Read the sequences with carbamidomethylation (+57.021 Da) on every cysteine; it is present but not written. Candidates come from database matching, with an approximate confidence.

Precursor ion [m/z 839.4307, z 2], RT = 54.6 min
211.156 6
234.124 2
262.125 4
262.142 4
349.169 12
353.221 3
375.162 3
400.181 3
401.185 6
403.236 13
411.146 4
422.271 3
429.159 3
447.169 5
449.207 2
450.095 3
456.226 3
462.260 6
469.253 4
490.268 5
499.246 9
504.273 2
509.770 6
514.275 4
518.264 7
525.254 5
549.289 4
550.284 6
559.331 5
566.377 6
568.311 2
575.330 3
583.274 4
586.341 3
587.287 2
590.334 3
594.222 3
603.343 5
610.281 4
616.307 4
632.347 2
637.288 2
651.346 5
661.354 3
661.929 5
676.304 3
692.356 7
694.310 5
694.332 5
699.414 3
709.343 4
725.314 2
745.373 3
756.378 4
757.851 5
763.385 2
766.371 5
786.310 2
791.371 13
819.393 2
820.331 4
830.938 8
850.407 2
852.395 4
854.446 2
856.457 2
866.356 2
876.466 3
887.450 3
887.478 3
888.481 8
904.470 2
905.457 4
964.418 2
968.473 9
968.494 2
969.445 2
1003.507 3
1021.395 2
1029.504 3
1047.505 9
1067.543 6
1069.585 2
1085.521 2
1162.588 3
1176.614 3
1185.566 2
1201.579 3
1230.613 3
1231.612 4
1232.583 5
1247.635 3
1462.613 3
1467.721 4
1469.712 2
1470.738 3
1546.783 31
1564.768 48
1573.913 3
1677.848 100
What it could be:
* LPGYTVCLPQSLSDK - 0.99
Intensity explained: 47% | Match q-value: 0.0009 | Residues the ladder does not order: G3-Y4, T5-V6, P9-Q10, D14-K15
Matched peaks: 262.14 [y2] | 349.17 [y3] | 462.26 [y4] | 514.28 [b5-H2O] | 518.26 [internal-PGYTV] | 549.29 [y5] | 756.38 [y7-H2O] | 763.39 [a7] | 791.37 [b7] | 876.47 [a8] | 887.48 [y8] | 904.47 [b8] | 1029.50 [y9-H2O] | 1047.51 [y9] | 1230.61 [y11-NH3] | 1231.61 [y11-NH3 isotope] | 1247.64 [y11] | 1467.72 [y13] | 1546.78 [y14-H2O] | 1564.77 [y14] | 1677.85 [precursor]

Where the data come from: Proteolytic enzyme: trypsin. Spectra from Q Exactive.